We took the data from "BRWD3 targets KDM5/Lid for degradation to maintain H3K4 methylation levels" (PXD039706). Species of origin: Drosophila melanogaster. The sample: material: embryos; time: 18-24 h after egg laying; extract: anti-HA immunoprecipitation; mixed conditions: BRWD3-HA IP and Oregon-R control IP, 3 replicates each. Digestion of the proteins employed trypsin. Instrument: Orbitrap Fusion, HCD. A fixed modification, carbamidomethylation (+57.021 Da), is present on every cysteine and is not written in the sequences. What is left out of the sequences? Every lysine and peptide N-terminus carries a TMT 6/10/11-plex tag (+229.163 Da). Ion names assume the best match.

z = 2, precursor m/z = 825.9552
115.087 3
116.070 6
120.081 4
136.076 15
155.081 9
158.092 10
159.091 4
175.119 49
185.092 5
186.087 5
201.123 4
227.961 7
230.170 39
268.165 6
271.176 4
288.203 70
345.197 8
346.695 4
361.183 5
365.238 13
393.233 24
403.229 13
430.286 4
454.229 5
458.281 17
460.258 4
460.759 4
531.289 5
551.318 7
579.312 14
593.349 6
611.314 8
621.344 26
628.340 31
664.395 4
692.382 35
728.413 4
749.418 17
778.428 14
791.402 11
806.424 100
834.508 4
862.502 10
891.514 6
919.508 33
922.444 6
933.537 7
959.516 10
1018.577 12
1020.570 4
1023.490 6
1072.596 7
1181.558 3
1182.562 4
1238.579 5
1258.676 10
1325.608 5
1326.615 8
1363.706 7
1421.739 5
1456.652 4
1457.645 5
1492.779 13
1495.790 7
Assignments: 175.119 = y1 | 288.203 = y2 | 403.229 = y3 | 959.516 = y9 | 1072.596 = y10 | 1258.676 = y11 | 393.233 = b1 | 579.312 = b2 | 749.418 = b4 | 862.502 = b5 | 933.537 = b6 | 1020.570 = b7 | 1363.706 = b10 | 158.092 = y1-NH3 | 271.176 = y2-NH3 | 365.238 = a1 | 551.318 = a2 | 664.395 = a3 | 834.508 = a5 | 136.076 = imm(Y) | 159.091 = imm(W) | 230.170 = tag ion
Rank 1: YWLGLASLDDLR
Est. probability: 99%
Close rivals: n/a
Modifications: only the fixed ones
Molecular formula: C74[13C]4H120N17[15N]O21
Error: -1.3 ppm
Intensity explained: 43%
Bond coverage: 10 of 11
Neutral mass: 1649.896 Da
Residues whose order the peaks leave open: L8-D9